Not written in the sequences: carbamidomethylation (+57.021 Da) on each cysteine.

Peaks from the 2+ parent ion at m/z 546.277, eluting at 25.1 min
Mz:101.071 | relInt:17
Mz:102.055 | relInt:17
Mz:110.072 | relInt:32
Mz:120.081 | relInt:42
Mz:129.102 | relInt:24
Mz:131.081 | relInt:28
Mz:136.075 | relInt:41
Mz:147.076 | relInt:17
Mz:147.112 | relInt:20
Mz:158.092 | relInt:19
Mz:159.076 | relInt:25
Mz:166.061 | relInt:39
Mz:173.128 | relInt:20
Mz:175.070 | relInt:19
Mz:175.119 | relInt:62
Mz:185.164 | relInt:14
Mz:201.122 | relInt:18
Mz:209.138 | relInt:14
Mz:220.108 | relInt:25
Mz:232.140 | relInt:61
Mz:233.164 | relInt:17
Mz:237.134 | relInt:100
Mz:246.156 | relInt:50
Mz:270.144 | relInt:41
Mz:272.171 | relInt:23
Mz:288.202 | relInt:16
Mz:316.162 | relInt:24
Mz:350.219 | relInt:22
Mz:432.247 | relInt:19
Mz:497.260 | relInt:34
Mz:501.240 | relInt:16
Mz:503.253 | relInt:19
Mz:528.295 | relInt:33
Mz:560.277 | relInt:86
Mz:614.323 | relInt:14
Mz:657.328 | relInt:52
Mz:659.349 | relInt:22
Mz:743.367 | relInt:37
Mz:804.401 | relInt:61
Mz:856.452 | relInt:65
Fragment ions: y_1 +R (175.119); y_2 +P (272.171); y_4 +QQ (528.295); y_5 +E (657.328); y_6 +F (804.401); b_2 +SS (175.070); y_1-NH3 (158.092); b_3-H2O (270.144); a_2 (147.076); Imm-Q (101.071); Imm-E (102.055); Imm-F (120.081)
Putative IDs:
1) SSLFEQQPR [99%]
PTMs: none | Chemical formula: C47H74N14O16 | Monoisotopic mass: 1090.5407 Da | Matched intensity: 31% | Bonds covered: 6 of 8 | Source protein: Pre-mRNA-splicing factor ATP-dependent RNA helicase DHX16 (DHX16, O60231)

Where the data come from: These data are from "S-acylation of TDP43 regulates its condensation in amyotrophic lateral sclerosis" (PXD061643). Material from Homo sapiens was analysed. Experimental condition: strain: SH-SY5Y; material: cells; genotype: TurboID-TDP43 C244A mutant; extract: streptavidin pull-down. Protease used: trypsin. Instrument: Q Exactive, HCD.